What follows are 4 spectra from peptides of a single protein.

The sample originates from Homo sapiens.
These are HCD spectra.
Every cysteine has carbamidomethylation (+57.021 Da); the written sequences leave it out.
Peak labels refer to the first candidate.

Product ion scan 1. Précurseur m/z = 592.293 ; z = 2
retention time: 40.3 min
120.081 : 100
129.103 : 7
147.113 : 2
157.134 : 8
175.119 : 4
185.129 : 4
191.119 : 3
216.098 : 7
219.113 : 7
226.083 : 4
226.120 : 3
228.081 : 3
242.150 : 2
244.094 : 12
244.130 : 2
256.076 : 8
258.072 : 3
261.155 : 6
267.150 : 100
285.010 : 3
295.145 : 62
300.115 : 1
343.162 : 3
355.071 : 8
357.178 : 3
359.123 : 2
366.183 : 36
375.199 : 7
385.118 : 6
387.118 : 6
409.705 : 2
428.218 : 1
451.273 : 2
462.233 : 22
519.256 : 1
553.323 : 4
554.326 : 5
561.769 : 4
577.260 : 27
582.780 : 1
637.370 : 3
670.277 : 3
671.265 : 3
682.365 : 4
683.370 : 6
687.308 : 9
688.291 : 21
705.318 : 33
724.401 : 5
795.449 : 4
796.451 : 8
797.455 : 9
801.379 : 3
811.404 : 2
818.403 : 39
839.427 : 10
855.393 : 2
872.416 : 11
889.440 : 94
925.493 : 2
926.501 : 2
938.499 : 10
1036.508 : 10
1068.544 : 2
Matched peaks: 147.11 y1+ | 261.16 y2+ | 375.20 y3+ | 462.23 y4+ | 577.26 y5+ | 705.32 y6+ | 818.40 y7+ | 409.71 y7++ | 889.44 y8+ | 1036.51 y9+ | 295.15 b2+ | 366.18 b3+ | 129.10 y1-H2O+ | 244.13 y2-NH3+ | 687.31 y6-H2O+ | 688.29 y6-NH3+ | 801.38 y7-NH3+ | 872.42 y8-NH3+ | 267.15 a2+ | 157.13 internal-AL-CO | 185.13 internal-AL | 191.12 internal-FA-CO | 216.10 internal-QD-CO | 219.11 internal-FA | 242.15 internal-LQ | 244.09 internal-QD | 357.18 internal-LQD | 428.22 internal-ALQD | 120.08 imm F
Top hit: FFALQDSNNK [very strong, 99%]

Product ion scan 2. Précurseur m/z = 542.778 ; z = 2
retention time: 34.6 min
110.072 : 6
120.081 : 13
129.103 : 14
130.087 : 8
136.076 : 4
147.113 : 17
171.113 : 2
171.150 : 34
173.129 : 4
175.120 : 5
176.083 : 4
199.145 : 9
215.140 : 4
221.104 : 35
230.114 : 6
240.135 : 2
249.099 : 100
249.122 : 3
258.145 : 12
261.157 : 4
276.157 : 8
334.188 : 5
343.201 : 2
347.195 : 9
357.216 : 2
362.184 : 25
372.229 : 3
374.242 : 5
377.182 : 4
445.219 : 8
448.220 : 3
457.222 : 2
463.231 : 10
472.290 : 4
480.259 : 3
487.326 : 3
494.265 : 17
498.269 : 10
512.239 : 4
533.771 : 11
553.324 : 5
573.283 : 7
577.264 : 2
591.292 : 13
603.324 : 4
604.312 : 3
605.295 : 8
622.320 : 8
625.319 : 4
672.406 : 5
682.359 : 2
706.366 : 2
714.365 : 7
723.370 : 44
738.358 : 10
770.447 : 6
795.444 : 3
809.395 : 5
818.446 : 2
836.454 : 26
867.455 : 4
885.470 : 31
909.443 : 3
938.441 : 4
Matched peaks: 147.11 y1+ | 276.16 y2+ | 347.20 y3+ | 494.27 y4+ | 622.32 y5+ | 723.37 y6+ | 836.45 y7+ | 249.10 b2+ | 362.18 b3+ | 463.23 b4+ | 591.29 b5+ | 738.36 b6+ | 809.40 b7+ | 938.44 b8+ | 129.10 y1-H2O+ | 130.09 y1-NH3+ | 258.15 y2-H2O+ | 604.31 y5-H2O+ | 605.30 y5-NH3+ | 818.45 y7-H2O+ | 445.22 b4-H2O+ | 573.28 b5-H2O+ | 221.10 a2+ | 334.19 a3+ | 533.77 parent-H2O++ | 215.14 internal-LT | 230.11 internal-TQ | 343.20 internal-LTQ | 377.18 internal-TQF | 448.22 internal-TQFA | 480.26 internal-HLTQ | 110.07 imm H | 120.08 imm F
Top hit: [Gln->pyro-Glu]-QHLTQFAEK [very strong, 99%]

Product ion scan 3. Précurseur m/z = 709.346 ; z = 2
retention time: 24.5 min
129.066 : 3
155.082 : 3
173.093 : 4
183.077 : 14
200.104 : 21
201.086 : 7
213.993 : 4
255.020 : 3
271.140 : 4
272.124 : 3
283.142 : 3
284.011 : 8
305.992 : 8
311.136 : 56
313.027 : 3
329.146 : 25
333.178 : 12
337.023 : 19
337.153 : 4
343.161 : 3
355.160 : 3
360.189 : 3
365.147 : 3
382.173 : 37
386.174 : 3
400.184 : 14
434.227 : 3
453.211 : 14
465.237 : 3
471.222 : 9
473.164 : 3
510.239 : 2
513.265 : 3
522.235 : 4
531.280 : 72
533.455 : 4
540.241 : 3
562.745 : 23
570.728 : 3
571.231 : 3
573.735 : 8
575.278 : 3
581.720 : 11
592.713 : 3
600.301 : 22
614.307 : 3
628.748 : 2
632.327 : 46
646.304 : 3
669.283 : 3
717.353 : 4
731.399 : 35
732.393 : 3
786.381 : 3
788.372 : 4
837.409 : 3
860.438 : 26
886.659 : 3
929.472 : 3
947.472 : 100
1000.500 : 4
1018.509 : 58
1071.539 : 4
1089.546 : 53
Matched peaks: 333.18 y3+ | 434.23 y4+ | 531.28 y5+ | 632.33 y6+ | 731.40 y7+ | 860.44 y8+ | 947.47 y9+ | 1018.51 y10+ | 1089.55 y11+ | 201.09 b2+ | 329.15 b3+ | 400.18 b4+ | 471.22 b5+ | 513.27 y5-H2O+ | 465.24 y9-H2O++ | 1000.50 y10-H2O+ | 1071.54 y11-H2O+ | 600.30 y12-H2O++ | 183.08 b2-H2O+ | 311.14 b3-H2O+ | 382.17 b4-H2O+ | 453.21 b5-H2O+ | 540.24 b6-H2O+ | 669.28 b7-H2O+ | 173.09 a2+ | 200.10 internal-AQ | 271.14 internal-AQA
Top hit: EAQAASEVTPTGEK [very strong, 99%]

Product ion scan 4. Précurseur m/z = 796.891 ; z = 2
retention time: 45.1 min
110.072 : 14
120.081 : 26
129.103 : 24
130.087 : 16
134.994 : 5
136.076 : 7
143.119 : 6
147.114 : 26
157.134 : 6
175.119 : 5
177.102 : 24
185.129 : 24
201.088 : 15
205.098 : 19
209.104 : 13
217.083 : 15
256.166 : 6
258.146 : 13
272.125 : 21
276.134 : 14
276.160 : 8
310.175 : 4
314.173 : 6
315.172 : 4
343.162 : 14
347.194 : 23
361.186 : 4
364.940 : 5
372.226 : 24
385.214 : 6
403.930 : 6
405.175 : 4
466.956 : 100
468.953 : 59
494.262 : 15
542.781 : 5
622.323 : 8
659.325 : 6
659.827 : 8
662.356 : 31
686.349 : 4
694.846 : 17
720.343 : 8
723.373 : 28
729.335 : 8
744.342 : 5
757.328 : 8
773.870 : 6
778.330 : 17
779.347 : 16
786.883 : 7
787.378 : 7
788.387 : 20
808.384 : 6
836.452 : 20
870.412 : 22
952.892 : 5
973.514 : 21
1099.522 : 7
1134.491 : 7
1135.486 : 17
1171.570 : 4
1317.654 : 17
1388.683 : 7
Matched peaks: 147.11 y1+ | 276.16 y2+ | 347.19 y3+ | 494.26 y4+ | 622.32 y5+ | 723.37 y6+ | 836.45 y7+ | 973.51 y8+ | 1317.65 y11+ | 1388.68 y12+ | 694.85 y12++ | 205.10 b2+ | 276.13 b3+ | 757.33 b7+ | 870.41 b8+ | 1099.52 b10+ | 659.33 b12++ | 129.10 y1-H2O+ | 130.09 y1-NH3+ | 258.15 y2-H2O+ | 542.78 y9-NH3++ | 177.10 a2+ | 729.34 a7+ | 788.39 parent-NH3++ | 201.09 internal-AE | 217.08 internal-SE | 110.07 imm H | 120.08 imm F | 659.83 b12++ isotope
Top hit: GFASEQHLTQFAEK [very strong, 99%]

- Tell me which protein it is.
  Homer protein homolog 3 (HOMER3, Q9NSC5).

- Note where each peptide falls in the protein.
  GFASEQHLTQFAEK (92-105), QHLTQFAEK (97-105), FFALQDSNNK (189-198), EAQAASEVTPTGEK (235-248).

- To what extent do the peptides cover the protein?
  38 of 361 residues (11%).